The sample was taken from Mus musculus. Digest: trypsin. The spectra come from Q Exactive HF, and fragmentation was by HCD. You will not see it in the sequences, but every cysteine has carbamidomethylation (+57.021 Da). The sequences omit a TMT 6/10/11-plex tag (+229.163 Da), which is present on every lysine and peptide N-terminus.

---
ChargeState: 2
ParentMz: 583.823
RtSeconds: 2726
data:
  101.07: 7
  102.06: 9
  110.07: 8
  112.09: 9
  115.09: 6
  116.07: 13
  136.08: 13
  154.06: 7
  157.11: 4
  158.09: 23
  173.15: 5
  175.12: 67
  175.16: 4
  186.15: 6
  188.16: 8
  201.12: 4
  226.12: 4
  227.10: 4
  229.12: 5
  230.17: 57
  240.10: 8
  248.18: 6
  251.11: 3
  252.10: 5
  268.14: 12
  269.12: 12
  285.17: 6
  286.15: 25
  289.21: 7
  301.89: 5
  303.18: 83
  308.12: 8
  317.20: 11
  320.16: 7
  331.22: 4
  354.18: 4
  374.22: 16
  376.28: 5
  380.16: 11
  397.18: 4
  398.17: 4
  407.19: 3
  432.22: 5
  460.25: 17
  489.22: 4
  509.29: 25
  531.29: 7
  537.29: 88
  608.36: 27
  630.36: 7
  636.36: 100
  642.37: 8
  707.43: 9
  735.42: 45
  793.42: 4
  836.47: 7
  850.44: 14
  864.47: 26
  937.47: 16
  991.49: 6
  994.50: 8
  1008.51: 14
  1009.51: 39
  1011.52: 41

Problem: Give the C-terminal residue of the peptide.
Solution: Arginine (R)

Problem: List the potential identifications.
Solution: SGYVVEQR
Posterior probability: 99%

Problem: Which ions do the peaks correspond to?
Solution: immonium Q (101.07) | immonium E (102.06) | immonium R-NH3 (112.09) | immonium Y (136.08) | y_1-H2O (157.11) | y_1-NH3 (158.09) | y_1 (175.12) | int. VE-CO (201.12) | int. VE (229.12) | cleaved tag (230.17) | y_2-H2O (285.17) | y_2-NH3 (286.15) | a_1 (289.21) | y_2 (303.18) | b_1 (317.20) | int. GYV (320.16) | b_2 (374.22) | y_3 (432.22) | a_3 (509.29) | y_4 (531.29) | b_3 (537.29) | a_4 (608.36) | y_5 (630.36) | b_4 (636.36) | a_5 (707.43) | b_5 (735.42) | y_6 (793.42) | a_6 (836.47) | y_7 (850.44) | b_6 (864.47)

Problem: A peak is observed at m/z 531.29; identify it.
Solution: The peak at m/z 531.29 is assigned to y_4, which represents the last 4 residues (VEQR), charge 1+.